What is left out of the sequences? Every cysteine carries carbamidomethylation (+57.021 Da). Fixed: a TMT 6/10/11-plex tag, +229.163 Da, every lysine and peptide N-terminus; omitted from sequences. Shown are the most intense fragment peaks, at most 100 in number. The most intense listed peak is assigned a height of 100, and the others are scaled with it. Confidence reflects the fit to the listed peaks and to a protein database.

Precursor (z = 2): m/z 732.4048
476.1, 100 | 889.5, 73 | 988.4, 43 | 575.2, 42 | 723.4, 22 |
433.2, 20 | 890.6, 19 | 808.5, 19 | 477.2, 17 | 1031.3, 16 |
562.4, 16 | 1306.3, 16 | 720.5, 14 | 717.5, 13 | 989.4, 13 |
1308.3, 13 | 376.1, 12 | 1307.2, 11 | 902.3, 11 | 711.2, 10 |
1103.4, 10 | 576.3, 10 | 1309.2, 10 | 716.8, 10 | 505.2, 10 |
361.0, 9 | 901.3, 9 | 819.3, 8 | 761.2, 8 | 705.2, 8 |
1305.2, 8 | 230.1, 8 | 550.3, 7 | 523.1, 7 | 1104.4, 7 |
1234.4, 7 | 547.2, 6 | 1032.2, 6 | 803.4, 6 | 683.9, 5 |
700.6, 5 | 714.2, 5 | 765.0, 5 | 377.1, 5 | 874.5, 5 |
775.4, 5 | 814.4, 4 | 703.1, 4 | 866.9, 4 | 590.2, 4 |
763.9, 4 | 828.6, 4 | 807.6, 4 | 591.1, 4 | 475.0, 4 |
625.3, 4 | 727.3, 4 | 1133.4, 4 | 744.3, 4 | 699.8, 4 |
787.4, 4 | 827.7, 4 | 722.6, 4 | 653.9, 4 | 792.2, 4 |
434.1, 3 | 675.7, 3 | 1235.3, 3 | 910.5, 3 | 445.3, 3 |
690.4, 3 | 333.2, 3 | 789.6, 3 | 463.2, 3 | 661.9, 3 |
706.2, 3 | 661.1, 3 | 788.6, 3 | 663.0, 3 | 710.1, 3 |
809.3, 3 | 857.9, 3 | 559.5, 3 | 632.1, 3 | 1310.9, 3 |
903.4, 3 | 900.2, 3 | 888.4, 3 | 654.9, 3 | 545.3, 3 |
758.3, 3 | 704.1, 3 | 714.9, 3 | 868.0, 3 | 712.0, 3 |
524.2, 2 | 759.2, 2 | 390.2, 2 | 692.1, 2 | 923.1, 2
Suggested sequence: MDVPMVEGK
Chance of being right: 99%
Modified residues: only the fixed ones
Error: +1.4 ppm
Cleavages seen: 7 of 8
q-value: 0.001
Observed mass: 1462.795 Da
Annotation: a1 333.2 | b1 361.0 | y1 376.1 | y2 433.2 | y2 iso1 434.1 | b2 476.1 | b2 iso1 477.2 | a3 547.2 | y3 562.4 | b3 575.2 | b3 iso1 576.3 | precursor-H2O^2+ 723.4 | b5 803.4 | y6 889.5 | y6 iso1 890.6 | b6 902.3 | b6 iso1 903.4 | y7 988.4 | y7 iso1 989.4 | b7 1031.3 | b7 iso1 1032.2 | y8 1103.4 | y8 iso1 1104.4

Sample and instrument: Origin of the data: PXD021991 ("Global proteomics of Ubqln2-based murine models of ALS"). Organisms in this study: Homo sapiens and Mus musculus. Urea lysis, reduction/alkylation, methanol-chloroform precipitation, LysC/trypsin digestion, TMT10-plex labelling, basic-pH reversed-phase fractionation (12 fractions), nanoLC C18 with SPS-MS3 on an Orbitrap Fusion. Conditions of this sample: material: hippocampus; tmt channels: Ubqln2 knockout and wild type littermates mixed; method: TMT10-plex SPS-MS3, Orbitrap Fusion; fraction: 6. Protein digestion was performed with trypsin. These are CID spectra. Fragment m/z values are accurate only to about 0.5.